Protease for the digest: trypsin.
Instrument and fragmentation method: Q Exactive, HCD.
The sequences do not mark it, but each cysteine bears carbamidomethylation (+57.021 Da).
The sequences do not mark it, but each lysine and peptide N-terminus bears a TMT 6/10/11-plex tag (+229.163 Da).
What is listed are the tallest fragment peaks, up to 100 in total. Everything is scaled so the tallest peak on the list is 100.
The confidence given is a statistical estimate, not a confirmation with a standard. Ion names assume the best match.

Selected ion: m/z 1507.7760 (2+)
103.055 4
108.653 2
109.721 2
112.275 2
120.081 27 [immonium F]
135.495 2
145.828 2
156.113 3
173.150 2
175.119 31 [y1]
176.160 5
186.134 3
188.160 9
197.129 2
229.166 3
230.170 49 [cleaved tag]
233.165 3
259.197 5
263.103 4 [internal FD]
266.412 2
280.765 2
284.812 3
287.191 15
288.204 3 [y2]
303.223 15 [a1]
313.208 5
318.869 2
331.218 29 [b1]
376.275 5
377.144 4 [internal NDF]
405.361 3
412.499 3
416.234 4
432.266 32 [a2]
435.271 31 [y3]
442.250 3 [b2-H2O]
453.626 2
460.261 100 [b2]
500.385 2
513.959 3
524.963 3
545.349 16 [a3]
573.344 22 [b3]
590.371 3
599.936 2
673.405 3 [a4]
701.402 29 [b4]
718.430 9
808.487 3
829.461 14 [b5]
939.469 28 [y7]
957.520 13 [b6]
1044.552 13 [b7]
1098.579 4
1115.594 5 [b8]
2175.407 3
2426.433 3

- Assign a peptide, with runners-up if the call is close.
  TEIQQQSALSLLNGTFDFQNDFLR
P(correct): 99%
Could also be: none close

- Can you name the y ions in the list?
  y1, y2, y3 and y7.

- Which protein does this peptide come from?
  Signal recognition particle receptor subunit alpha (Srpra, Q9DBG7), residues 96 to 119.

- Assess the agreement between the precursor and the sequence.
  Calculated m/z 1507.7747 implies an error of +0.9 ppm.

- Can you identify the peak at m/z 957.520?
  The ion b6 accounts for m/z 957.520: the first 6 residues (TEIQQQ), charge 1+.